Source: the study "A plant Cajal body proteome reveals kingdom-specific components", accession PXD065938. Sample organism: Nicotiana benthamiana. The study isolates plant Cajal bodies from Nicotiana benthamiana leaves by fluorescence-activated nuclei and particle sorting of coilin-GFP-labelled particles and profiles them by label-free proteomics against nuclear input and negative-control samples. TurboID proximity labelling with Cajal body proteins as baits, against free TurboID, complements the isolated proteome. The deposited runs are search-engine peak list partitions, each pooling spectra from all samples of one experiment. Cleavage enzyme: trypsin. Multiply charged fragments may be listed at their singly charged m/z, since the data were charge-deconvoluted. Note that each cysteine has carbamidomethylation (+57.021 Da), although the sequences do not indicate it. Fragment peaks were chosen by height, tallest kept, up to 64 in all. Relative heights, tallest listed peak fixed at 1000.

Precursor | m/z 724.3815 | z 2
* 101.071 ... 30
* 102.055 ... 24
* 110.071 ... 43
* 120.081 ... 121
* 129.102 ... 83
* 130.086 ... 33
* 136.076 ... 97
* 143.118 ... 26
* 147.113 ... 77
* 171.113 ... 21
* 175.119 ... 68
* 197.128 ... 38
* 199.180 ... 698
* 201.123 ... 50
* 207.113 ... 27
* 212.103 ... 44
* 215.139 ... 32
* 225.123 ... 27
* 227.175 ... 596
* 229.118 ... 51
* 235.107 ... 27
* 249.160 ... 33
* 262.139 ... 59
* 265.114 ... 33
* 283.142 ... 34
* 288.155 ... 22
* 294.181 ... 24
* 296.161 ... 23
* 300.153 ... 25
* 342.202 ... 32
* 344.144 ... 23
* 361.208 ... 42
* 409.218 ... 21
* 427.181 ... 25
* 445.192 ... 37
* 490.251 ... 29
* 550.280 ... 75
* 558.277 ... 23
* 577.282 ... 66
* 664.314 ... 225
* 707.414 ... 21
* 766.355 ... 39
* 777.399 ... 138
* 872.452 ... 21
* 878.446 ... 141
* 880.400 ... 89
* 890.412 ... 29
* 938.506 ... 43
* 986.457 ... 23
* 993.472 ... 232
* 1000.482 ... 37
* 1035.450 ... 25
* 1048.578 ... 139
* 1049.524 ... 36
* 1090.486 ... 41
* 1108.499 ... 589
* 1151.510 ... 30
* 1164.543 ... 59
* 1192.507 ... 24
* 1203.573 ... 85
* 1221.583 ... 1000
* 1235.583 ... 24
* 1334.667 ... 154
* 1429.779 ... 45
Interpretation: ILLDDTLSSEVDK
P(correct): 99%
PTMs: none | Elemental formula: C62H106N14O25 | Precursor error: +2.1 ppm | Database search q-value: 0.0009 | Order not fixed by the main ion series: none
Peak labels:
ion	m/z
y11	1221.583
a2	199.180
b2	227.175
y10	1108.499
y9	993.472
y6	664.314
y12	1334.667
y8	878.446
y7	777.399
y11-H2O	1203.573
y1-H2O	129.102
y1	147.113
y5	577.282
y2	262.139
LD internal	229.118
LS internal	201.123
y3	361.208
y10-H2O	1090.486
TL-H2O internal	197.128
LDDT internal	445.192
y1-NH3	130.086
LLD internal	342.202
TL internal	215.139
y4	490.251
Imm-E	102.055
LDD internal	344.144
LSS internal	288.155